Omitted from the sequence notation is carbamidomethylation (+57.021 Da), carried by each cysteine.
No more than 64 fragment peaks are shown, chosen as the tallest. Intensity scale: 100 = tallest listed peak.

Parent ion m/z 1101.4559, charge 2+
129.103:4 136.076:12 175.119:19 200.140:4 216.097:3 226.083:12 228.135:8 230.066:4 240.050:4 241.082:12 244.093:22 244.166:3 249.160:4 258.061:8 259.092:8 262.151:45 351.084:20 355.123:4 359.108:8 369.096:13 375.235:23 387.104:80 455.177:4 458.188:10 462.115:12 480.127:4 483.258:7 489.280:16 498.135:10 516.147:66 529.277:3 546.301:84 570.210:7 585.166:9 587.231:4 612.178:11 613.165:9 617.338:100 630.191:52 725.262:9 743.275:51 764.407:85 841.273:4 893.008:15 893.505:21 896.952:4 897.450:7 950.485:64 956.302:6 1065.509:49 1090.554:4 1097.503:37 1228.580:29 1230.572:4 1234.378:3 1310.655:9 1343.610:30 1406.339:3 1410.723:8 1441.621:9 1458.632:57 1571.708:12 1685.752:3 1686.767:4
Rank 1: EEEENLDDYDWFAGNISR (highly likely)
Molecular formula: C95H132N24O37; Monoisotopic mass: 2200.9185 Da; Share of listed intensity explained: 57%; Precursor neutral mass: 2200.897 Da; Order not fixed by the main ion series: none
Assignments:
imm. Y 136.076
y1+ 175.119
NL-CO internal 200.140
EN-CO internal 216.097
EN-H2O internal 226.083
NL internal 228.135
b2-H2O+ 241.082
EN internal 244.093
b2+ 259.092
y2+ 262.151
y3+ 375.235
NLDD internal 458.188
y4+ 489.280
y5-NH3+ 529.277
y5+ 546.301
y6+ 617.338
y7+ 764.407
y8+ 950.485
y9+ 1065.509
y10+ 1228.580
y11+ 1343.610
y12+ 1458.632
y13+ 1571.708
y14+ 1685.752
y14+ iso1 1686.767

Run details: The sample originates from Homo sapiens. Tandem mass spectra were obtained by HCD.